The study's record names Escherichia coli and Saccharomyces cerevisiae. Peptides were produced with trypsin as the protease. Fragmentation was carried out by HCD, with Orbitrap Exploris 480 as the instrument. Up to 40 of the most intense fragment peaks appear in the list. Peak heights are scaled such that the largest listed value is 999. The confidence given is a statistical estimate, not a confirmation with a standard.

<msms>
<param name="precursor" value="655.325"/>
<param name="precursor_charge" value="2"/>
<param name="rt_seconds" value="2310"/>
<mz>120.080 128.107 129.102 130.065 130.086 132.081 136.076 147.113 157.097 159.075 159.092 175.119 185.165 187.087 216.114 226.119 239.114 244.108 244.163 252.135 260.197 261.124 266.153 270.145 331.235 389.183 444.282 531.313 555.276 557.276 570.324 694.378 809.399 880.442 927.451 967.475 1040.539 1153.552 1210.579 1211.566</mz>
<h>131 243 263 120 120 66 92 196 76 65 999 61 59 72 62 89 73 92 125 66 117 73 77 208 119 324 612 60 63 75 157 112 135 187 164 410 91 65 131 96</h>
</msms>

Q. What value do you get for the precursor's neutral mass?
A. Result 1308.635 Da; calc: (m/z − 1.00728) × 2.

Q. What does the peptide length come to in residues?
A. 12 residues in total.

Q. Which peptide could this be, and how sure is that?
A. VGWSADYAEALK
Estimated probability: 0.99
Lower-ranked matches: none found

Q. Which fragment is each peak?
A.
  147.11 y_1
  260.20 y_2
  331.24 y_3
  531.31 y_5
  694.38 y_6
  809.40 y_7
  880.44 y_8
  967.48 y_9
  1153.55 y_10
  1210.58 y_11
  157.10 b_2
  130.09 y_1-17
  129.10 a_2
  159.08 internal-SA
  216.11 internal-GW-28
  244.11 internal-GW
  136.08 immonium Y
  159.09 immonium W